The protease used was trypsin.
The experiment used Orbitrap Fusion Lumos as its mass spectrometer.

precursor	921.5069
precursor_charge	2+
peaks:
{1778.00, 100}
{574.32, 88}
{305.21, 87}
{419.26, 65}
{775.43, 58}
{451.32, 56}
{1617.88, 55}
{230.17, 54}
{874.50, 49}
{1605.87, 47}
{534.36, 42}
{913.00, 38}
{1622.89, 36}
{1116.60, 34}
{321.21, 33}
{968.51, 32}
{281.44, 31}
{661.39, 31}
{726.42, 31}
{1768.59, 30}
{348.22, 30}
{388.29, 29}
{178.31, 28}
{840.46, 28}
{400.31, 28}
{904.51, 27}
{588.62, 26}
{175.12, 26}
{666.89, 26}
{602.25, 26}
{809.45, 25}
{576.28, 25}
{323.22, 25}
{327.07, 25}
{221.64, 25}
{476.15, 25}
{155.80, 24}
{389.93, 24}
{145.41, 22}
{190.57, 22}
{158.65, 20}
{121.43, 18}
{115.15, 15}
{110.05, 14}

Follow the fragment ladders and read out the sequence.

Neutral mass 1840.999 Da (precursor m/z 921.5069, 2+).

In the y series, reading runs from the C-terminus and begins at water plus a proton (19.018):
y1 451.32: +432.30 = K(+304.21)
y3 726.42: +275.10 = maybe M(+15.99) + Q; order not shown
y4 840.46: +114.04 = N
y5 968.51: +128.05 = Q
End of the y ladder to MH+: 873.50 = a gap of unknown composition

b ladder as read from the N-terminus, with a proton (1.007) as the base:
b1 419.26: +418.25 = N with the terminal +304.21
b3 661.39: +242.13 = maybe E + L/I; order not shown
b4 775.43: +114.04 = N
b5 874.50: +99.07 = V
b7 1116.60: +242.10 = maybe N + Q; order not shown
Step from the final b ion to the whole peptide (MH+ - H2O): 707.40 = a gap of unknown composition

What the steps support is [+304.2071]-N[242.13]NVQN[275.10]K[+304.2071]; they leave the rest open.

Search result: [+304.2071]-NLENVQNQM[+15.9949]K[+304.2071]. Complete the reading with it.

LE weighs 242.127, for the gap of 242.13.
QM[+15.9949] weighs 275.094, for the gap of 275.10.
Peptide mass: 1840.996 Da (calculated).

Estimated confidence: 99%
Assignments:
305.21 → cleaved tag
419.26 → b1
451.32 → y1
534.36 → y2-CH4SO
661.39 → b3
726.42 → y3
775.43 → b4
840.46 → y4
874.50 → b5
913.00 → precursor-NH3++
968.51 → y5
1116.60 → b7